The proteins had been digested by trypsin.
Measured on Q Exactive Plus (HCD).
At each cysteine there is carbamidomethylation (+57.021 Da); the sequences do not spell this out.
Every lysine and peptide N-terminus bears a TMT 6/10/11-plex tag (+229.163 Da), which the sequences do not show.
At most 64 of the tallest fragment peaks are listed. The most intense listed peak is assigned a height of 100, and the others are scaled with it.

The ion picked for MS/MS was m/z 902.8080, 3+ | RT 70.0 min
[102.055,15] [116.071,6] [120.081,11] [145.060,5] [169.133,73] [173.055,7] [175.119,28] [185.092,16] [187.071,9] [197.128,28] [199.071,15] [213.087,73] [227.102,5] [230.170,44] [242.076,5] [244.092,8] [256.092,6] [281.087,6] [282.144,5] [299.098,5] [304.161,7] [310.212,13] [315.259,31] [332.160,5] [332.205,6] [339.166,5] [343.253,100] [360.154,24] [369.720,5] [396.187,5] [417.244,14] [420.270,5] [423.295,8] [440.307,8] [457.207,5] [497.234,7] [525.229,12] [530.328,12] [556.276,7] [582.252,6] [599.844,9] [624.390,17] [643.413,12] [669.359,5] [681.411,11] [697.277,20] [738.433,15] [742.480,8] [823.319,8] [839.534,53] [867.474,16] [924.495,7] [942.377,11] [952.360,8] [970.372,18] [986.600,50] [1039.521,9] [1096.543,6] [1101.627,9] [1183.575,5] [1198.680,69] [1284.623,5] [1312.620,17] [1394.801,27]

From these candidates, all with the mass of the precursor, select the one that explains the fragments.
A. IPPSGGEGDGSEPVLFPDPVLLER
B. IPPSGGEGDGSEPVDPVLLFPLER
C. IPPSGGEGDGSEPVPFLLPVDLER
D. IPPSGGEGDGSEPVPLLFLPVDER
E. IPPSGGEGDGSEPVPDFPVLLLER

Option E: IPPSGGEGDGSEPVPDFPVLLLER. b and y ions with a match: 18 for A, 18 for B, 18 for C, 17 for D and 24 for E.

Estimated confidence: 0.99
Fragment annotation:
| m/z | ion |
|---|---|
| 102.055 | imm(E) |
| 120.081 | imm(F) |
| 145.060 | internal-SG |
| 169.133 | internal-PV-CO |
| 173.055 | internal-GD |
| 175.119 | y1 |
| 185.092 | internal-PS |
| 187.071 | internal-GE |
| 197.128 | internal-PV |
| 213.087 | internal-PD |
| 227.102 | internal-EP |
| 230.170 | intact tag |
| 244.092 | internal-GGE |
| 282.144 | internal-PPS |
| 304.161 | y2 |
| 310.212 | internal-PVL |
| 315.259 | a1 |
| 339.166 | internal-PPSG |
| 343.253 | b1 |
| 360.154 | internal-PDF |
| 396.187 | internal-PPSGG |
| 417.244 | y3 |
| 420.270 | y7²⁺ |
| 423.295 | internal-PVLL |
| 440.307 | b2 |
| 457.207 | internal-PDFP |
| 525.229 | internal-PPSGGE |
| 530.328 | y4 |
| 556.276 | internal-PVPDF |
| 599.844 | y10²⁺ |
| 624.390 | b4 |
| 643.413 | y5 |
| 669.359 | internal-PDFPVL |
| 681.411 | b5 |
| 738.433 | b6 |
| 742.480 | y6 |
| 839.534 | y7 |
| 867.474 | b7 |
| 924.495 | b8 |
| 986.600 | y8 |
| 1039.521 | b9 |
| 1096.543 | b10 |
| 1101.627 | y9 |
| 1183.575 | b11 |
| 1198.680 | y10 |
| 1284.623 | a12 |
| 1312.620 | b12 |
| 1394.801 | y12 |